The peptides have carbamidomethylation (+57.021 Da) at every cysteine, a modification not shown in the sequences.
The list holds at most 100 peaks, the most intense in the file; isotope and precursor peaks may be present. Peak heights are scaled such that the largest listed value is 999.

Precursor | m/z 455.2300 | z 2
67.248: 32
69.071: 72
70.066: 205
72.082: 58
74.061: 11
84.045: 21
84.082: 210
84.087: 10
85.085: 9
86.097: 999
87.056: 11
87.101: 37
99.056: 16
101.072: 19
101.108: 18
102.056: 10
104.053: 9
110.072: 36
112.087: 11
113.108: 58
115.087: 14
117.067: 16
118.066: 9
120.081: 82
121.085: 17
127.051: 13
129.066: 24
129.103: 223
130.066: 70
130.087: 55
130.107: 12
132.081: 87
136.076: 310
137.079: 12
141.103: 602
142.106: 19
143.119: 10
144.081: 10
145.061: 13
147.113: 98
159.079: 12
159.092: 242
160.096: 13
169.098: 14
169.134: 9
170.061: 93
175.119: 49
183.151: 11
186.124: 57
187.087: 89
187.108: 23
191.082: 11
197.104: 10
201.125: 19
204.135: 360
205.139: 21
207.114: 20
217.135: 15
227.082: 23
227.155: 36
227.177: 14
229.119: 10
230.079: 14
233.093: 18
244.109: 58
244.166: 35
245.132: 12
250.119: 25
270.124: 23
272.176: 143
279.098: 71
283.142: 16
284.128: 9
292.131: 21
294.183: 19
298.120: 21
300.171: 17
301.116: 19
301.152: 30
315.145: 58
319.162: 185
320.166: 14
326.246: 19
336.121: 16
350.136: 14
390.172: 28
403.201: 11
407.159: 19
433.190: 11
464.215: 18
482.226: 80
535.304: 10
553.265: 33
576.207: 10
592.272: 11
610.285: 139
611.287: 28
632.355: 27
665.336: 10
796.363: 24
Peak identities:
147.113,y1 +K
204.135,y2 +G
319.162,y3 +D
482.226,y4 +Y
553.265,y5 +A
610.285,y6 +G
796.363,y7 +W
300.171,b2 +IW
129.103,y1-H2O
130.087,y1-NH3
186.124,y2-H2O
187.108,y2-NH3
301.152,y3-H2O
464.215,y4-H2O
592.272,y6-H2O
390.172,y7-NH3^2
272.176,a2
101.072,GA-CO internal
129.066,GA internal
244.109,WG internal
279.098,YD internal
292.131,GAY internal
315.145,WGA internal
336.121,YDG internal
350.136,AYD internal
407.159,GAYD internal
84.082,immonium K-NH3
86.097,immonium L/I
101.108,immonium K
136.076,immonium Y
159.092,immonium W
85.085,immonium K-NH3 13C
87.101,immonium L/I 13C
130.107,y1-H2O 13C
137.079,immonium Y 13C
160.096,immonium W 13C
205.139,y2 13C
320.166,y3 13C
611.287,y6 13C
Sequences that fit:
1. IWGAYDGK (firm, 99%)
Modifications: none
Elemental formula: C43H60N10O12
Error: +6.8 ppm
Matched intensity: 62%
Backbone bonds with an ion: 7 of 7
Order not fixed by the main ion series: none

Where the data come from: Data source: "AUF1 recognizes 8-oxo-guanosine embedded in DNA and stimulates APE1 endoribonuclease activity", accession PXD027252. Organism: Homo sapiens. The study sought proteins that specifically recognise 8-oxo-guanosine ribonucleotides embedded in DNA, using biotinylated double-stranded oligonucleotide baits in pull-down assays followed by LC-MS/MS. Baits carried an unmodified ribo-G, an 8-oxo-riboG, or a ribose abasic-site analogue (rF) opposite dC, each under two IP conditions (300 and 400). Sample conditions: treatment: bait: dsDNA with 8-oxo-riboG. Proteolytic enzyme: trypsin. Fragmentation by HCD; spectra measured on Q Exactive.